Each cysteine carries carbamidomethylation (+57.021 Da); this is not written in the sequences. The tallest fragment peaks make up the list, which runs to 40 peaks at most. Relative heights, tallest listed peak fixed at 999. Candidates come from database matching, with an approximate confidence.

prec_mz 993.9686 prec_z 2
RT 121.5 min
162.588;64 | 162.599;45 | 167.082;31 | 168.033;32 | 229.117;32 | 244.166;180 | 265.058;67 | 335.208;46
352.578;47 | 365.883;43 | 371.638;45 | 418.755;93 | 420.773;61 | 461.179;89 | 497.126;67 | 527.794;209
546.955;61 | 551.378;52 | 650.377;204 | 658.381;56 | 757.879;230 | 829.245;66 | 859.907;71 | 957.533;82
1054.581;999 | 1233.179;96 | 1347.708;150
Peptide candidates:
1. DLDEPS[Phospho]PVPAVEEATLPK (0.90)
Formula: C84H136N19O34P
Calculated mass: 1985.9235 Da
Mass error: -0.4 ppm
Matched intensity: 60%
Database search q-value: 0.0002
Order not shown by the fragments: D1-L2, D3-E4, P5-V8, A10-E12, E13-L16, P17-K18
Fragment assignments:
| m/z | ion |
|---|---|
| 229.117 | b(2) |
| 244.166 | y(2) |
| 265.058 | internal PS[Phospho] |
| 461.179 | internal PS[Phospho]PV |
| 527.794 | y(10)^2 |
| 658.381 | y(6) |
| 757.879 | y(14)^2 |
| 957.533 | y(9) |
| 1054.581 | y(10) |

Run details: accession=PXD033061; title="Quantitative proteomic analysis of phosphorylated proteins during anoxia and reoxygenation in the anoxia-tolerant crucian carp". The analysed material came from Carassius carassius. The proteins were cleaved with trypsin. Instrument | Q Exactive.